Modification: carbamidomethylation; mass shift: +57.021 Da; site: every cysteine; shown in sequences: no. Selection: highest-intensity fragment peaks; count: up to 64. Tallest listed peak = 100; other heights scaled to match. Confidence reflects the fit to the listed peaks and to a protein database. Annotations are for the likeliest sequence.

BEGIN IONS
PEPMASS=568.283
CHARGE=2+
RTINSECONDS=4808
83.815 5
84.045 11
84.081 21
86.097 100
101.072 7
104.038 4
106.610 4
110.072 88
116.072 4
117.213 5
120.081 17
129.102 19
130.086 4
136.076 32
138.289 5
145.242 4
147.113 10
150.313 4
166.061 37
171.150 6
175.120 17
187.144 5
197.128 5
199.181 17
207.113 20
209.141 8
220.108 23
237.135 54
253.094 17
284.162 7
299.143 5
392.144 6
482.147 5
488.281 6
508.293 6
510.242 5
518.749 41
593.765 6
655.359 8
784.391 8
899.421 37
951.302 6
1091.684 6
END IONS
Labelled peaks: [(175.120, "y1 +R"), (508.293, "y4 +VFS"), (655.359, "y5 +F"), (784.391, "y6 +E"), (899.421, "y7 +D"), (518.749, "y8^2+ +H"), (237.135, "b2 +VH"), (510.242, "y8-NH3^2+"), (209.141, "a2"), (253.094, "internal HD"), (392.144, "internal DEF"), (84.045, "immonium E-H2O"), (110.072, "immonium H"), (120.081, "immonium F")]
Proposed sequence: VHDEFVFSR, strong
Modifications: none; Elemental formula: C52H74N14O15; Bond coverage: 6 of 8; Order not shown by the fragments: V6-S8

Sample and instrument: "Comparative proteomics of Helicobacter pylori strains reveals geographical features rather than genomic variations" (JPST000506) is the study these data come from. Experimental condition: organism: Helicobacter pylori. The digesting enzyme was trypsin.